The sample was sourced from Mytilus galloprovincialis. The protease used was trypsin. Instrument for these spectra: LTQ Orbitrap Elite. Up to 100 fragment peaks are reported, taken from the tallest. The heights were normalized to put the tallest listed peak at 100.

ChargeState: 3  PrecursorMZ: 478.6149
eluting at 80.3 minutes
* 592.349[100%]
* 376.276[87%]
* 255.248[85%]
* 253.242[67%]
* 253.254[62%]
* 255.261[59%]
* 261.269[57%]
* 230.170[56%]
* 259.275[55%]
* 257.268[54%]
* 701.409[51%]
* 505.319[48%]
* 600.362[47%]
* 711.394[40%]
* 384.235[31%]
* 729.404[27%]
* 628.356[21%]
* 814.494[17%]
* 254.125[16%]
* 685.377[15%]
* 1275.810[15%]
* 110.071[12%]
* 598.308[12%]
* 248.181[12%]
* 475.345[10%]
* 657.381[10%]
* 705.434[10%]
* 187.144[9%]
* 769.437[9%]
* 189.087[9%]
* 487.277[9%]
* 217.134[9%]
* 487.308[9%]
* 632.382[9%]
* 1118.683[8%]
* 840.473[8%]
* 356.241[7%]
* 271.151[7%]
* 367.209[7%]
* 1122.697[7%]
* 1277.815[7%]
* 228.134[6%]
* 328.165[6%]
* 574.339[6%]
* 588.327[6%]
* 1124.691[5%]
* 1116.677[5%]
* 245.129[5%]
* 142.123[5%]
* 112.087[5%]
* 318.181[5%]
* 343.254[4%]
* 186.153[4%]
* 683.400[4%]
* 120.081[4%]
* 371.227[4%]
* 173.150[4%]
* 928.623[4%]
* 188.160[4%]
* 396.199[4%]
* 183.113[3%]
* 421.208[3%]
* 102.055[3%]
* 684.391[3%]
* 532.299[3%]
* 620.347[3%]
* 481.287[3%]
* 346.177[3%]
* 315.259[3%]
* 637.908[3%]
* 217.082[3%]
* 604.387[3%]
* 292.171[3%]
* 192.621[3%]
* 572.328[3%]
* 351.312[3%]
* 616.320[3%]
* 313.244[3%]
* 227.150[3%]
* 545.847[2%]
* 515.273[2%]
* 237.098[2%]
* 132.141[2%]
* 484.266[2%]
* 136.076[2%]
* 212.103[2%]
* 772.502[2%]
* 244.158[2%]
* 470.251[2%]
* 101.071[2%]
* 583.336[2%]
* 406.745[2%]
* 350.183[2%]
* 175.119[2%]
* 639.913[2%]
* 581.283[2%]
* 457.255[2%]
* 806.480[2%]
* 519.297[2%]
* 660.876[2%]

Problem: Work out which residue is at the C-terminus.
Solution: K = lysine.

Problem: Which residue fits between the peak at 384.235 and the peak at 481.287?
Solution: Between the peaks lies a gap of 97.052, matching proline (P), for which the residue mass is 97.053.

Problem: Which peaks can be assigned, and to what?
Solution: y1 376.276; y2 505.319; y3 592.349; y4 705.434; y5 806.480; y9++ 660.876; b2 228.134; b3 384.235; b3++ 192.621; b4 481.287; b5 628.356; b6 729.404; y2-H2O 487.308; y2-H2O++ 244.158; y3-H2O 574.339; b3-NH3 367.209; b6-H2O 711.394; a3 356.241; a5 600.362; a6 701.409; int. PFT-H2O 328.165; int. PFT 346.177; int. NRPF 515.273; imm(E) 102.055; imm(R-NH3) 112.087; imm(F) 120.081; intact tag 230.170

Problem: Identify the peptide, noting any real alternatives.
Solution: LNRPFTLSEK[TMT6plex] (0.99)